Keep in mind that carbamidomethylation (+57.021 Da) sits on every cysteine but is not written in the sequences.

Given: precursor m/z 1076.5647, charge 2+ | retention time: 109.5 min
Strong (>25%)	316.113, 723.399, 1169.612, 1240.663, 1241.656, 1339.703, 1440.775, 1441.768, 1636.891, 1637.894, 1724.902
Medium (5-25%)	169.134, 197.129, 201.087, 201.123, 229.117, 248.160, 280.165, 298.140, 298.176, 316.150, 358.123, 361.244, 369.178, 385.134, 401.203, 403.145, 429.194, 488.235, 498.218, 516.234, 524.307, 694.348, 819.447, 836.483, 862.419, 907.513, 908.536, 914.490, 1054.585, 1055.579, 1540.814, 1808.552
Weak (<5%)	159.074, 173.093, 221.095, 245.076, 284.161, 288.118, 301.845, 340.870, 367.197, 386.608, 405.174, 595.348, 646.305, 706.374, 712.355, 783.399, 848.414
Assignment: AEDLSPVTVADFAIQAYLTK (confidence 99%)
Elemental formula: C98H154N22O32
Calculated monoisotopic mass: 2151.1100 Da
Error: +2.3 ppm
Intensity explained: 71%
Bond coverage: 16 of 19
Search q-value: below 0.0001
Protein's organism: Sordaria macrospora
Observed mass: 2151.115 Da
Order not shown by the fragments: A1-E2, P6-V7, T19-K20
Identified fragments: [(169.134, "internal-PV-CO"), (173.093, "a2"), (197.129, "internal-PV"), (201.087, "b2"), (201.123, "internal-LS"), (229.117, "internal-DL"), (245.076, "internal-ED"), (248.160, "y2"), (280.165, "internal-LSP-H2O"), (284.161, "internal-SPV"), (288.118, "a3"), (298.140, "internal-DLS-H2O"), (298.176, "internal-LSP"), (316.113, "b3"), (316.150, "internal-DLS"), (361.244, "y3"), (401.203, "a4"), (405.174, "internal-ADFA"), (429.194, "b4"), (488.235, "a5"), (498.218, "b5-H2O"), (516.234, "b5"), (524.307, "y4"), (595.348, "y5"), (694.348, "b7-H2O"), (706.374, "y6-NH3"), (712.355, "b7"), (723.399, "y6"), (819.447, "y7-NH3"), (836.483, "y7"), (907.513, "y8"), (1054.585, "y9"), (1169.612, "y10"), (1240.663, "y11"), (1339.703, "y12"), (1440.775, "y13"), (1636.891, "y15"), (1637.894, "y15 iso1")]

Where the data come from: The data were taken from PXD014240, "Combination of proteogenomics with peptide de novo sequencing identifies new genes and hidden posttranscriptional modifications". Organism: Sordaria macrospora. Sample details: strain: R19027 (wild type); genotype: wild type; genome: PRJNA391581; material: mycelium; time: 7 days; medium: BMM liquid medium; method: trypsin digestion, pH 8. For digestion, trypsin was used.